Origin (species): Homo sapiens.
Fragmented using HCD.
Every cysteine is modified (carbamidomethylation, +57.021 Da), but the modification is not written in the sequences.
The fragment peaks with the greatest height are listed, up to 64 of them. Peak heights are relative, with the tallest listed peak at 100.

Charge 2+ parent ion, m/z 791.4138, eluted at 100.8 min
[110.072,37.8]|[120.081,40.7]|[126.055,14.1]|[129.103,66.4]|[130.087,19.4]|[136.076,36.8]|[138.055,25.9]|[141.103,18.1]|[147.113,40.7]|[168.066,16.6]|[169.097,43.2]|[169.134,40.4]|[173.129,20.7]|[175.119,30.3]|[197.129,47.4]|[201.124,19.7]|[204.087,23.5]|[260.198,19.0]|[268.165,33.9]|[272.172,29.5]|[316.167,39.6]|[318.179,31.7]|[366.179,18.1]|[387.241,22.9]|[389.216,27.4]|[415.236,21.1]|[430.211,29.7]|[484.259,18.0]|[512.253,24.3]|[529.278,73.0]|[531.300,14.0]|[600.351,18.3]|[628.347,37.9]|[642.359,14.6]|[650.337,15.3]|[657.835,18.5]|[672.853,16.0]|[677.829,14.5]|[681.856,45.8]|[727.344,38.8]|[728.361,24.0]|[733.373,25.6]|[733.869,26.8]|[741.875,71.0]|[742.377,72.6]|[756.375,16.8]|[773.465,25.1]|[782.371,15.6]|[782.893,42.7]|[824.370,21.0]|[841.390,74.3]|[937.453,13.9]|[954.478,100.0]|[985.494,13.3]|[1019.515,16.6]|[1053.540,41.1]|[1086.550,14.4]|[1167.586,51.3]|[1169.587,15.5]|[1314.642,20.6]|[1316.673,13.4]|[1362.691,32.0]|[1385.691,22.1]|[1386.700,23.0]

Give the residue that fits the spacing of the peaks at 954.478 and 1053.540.
Measured gap 99.062 versus residue mass 99.068: a match to valine (V).

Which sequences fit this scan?
VPAFNVINGGSHAGNK
Confidence: 0.99

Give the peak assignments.
y1 (147.113); y3 (318.179); y4 (389.216); y8 (727.344); y9 (841.390); y10 (954.478); y11 (1053.540); y12 (1167.586); y13 (1314.642); y13^2+ (657.835); y14 (1385.691); y15^2+ (741.875); b2 (197.129); b3 (268.165); b4 (415.236); b5 (529.278); b6 (628.347); y1-H2O (129.103); y1-NH3 (130.087); y9-NH3 (824.370); y10-NH3 (937.453); y15-NH3^2+ (733.373); b5-NH3 (512.253); a2 (169.134); a4 (387.241); a6 (600.351); p-NH3^2+ (782.893); PA-CO internal (141.103); PA internal (169.097); PAF internal (316.167); PAFN internal (430.211); PAFNVI internal (642.359); immonium H (110.072); immonium F (120.081); y15-NH3^2+ isotope (733.869); y15^2+ isotope (742.377); y14 isotope (1386.700)

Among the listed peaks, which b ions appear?
b2, b3, b4, b5 and b6.

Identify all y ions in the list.
y1, y3, y4, y8, y9, y10, y11, y12, y13, y14 and y15.

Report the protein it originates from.
Gamma-enolase (ENO2, P09104), residues 147 to 162 (shared; other genes: 2).